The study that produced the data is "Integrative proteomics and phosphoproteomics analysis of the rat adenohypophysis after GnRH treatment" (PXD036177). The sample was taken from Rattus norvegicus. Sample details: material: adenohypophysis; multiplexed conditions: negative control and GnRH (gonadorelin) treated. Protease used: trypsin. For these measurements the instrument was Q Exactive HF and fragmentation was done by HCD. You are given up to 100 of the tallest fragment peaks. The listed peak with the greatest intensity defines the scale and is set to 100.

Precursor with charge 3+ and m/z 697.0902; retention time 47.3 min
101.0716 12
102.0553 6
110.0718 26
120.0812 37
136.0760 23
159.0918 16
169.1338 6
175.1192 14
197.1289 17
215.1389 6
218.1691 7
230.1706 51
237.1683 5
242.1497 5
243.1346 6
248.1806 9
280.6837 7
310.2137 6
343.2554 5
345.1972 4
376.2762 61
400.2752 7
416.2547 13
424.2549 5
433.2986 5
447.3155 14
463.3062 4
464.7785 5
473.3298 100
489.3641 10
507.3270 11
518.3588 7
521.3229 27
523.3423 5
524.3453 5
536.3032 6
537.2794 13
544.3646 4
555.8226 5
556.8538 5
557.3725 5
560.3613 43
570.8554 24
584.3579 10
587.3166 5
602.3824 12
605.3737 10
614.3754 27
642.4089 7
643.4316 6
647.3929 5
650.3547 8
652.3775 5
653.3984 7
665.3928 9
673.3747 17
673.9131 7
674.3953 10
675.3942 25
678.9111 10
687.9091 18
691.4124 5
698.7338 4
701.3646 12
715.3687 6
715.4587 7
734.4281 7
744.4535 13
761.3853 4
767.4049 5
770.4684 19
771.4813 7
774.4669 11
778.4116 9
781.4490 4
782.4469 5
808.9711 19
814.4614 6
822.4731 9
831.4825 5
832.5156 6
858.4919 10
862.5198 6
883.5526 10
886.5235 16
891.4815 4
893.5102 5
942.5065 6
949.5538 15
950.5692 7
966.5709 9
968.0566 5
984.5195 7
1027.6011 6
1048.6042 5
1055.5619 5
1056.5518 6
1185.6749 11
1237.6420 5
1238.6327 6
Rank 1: [+229.1629]-DK[+229.1629]EPLVSFLEPK[+229.1629] (99%)
Modifications: a TMT 6/10/11-plex tag on the N-terminus, a TMT 6/10/11-plex tag on K2 and a TMT 6/10/11-plex tag on K12 | Formula: C89[13C]12H164N17[15N]3O26 | Explained intensity: 43% | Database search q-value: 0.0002 | Observed mass: 2088.249 Da | Stretches of unproven order: K2-E3
Explained peaks:
m/z 102.0553: Imm-E
m/z 120.0812: Imm-F
m/z 230.1706: tag ion
m/z 237.1683: y2++
m/z 310.2137: int. PLV
m/z 345.1972: b1
m/z 376.2762: y1
m/z 416.2547: b3++
m/z 464.7785: b4++
m/z 473.3298: y2
m/z 521.3229: b5++
m/z 570.8554: b6++
m/z 584.3579: y3-H2O
m/z 602.3824: y3
m/z 605.3737: b7-H2O++
m/z 614.3754: b7++
m/z 678.9111: b8-H2O++
m/z 687.9091: b8++
m/z 691.4124: precursor-NH3+++
m/z 715.4587: y4
m/z 744.4535: b9++
m/z 808.9711: b10++
m/z 814.4614: b3-NH3
m/z 862.5198: y5
m/z 949.5538: y6